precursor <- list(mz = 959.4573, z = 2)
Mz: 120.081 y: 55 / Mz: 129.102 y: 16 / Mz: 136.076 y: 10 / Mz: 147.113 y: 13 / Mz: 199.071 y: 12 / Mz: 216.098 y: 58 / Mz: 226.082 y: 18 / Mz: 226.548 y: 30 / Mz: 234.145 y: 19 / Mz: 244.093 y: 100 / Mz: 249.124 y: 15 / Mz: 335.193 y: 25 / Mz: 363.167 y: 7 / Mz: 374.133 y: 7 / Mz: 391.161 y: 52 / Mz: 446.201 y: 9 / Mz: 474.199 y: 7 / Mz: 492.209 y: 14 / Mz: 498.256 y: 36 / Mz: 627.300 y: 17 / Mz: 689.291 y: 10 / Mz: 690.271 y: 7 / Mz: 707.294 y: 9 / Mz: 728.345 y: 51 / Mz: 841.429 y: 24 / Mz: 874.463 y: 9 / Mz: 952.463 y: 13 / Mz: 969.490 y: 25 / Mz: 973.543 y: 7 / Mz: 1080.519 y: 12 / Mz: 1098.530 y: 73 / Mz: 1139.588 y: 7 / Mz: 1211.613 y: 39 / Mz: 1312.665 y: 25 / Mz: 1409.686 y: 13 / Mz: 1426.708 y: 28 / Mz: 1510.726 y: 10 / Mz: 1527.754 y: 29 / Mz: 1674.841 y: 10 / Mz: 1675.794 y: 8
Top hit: NEFTNTIEQITEYTSK (very strong)
Molecular formula: C83H128N20O32
Calculated mass: 1916.9004 Da
Cleavages seen: 14 of 15
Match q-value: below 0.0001
Observed mass: 1916.900 Da
Identified fragments:
Mz: 120.081 y: 55 id: imm F / Mz: 129.102 y: 16 id: y1-H2O / Mz: 136.076 y: 10 id: imm Y / Mz: 147.113 y: 13 id: y1 / Mz: 199.071 y: 12 id: none / Mz: 216.098 y: 58 id: a2 / Mz: 226.082 y: 18 id: b2-H2O / Mz: 226.548 y: 30 id: none / Mz: 234.145 y: 19 id: y2 / Mz: 244.093 y: 100 id: b2 / Mz: 249.124 y: 15 id: int FT / Mz: 335.193 y: 25 id: y3 / Mz: 363.167 y: 7 id: a3 / Mz: 374.133 y: 7 id: b3-NH3 / Mz: 391.161 y: 52 id: b3 / Mz: 446.201 y: 9 id: none / Mz: 474.199 y: 7 id: b4-H2O / Mz: 492.209 y: 14 id: b4 / Mz: 498.256 y: 36 id: y4 / Mz: 627.300 y: 17 id: y5 / Mz: 689.291 y: 10 id: b6-H2O / Mz: 690.271 y: 7 id: b6-NH3 / Mz: 707.294 y: 9 id: b6 / Mz: 728.345 y: 51 id: y6 / Mz: 841.429 y: 24 id: y7 / Mz: 874.463 y: 9 id: none / Mz: 952.463 y: 13 id: y8-NH3 / Mz: 969.490 y: 25 id: y8 / Mz: 973.543 y: 7 id: none / Mz: 1080.519 y: 12 id: y9-H2O / Mz: 1098.530 y: 73 id: y9 / Mz: 1139.588 y: 7 id: none / Mz: 1211.613 y: 39 id: y10 / Mz: 1312.665 y: 25 id: y11 / Mz: 1409.686 y: 13 id: y12-NH3 / Mz: 1426.708 y: 28 id: y12 / Mz: 1510.726 y: 10 id: y13-NH3 / Mz: 1527.754 y: 29 id: y13 / Mz: 1674.841 y: 10 id: none / Mz: 1675.794 y: 8 id: none

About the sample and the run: Source organism: Fervidobacterium pennivorans DSM 9078. Sample conditions: strain: DSM 9078; genome: CP003260. Protease for the digest: trypsin. The mass spectrometer used for acquisition was Orbitrap Exploris 480.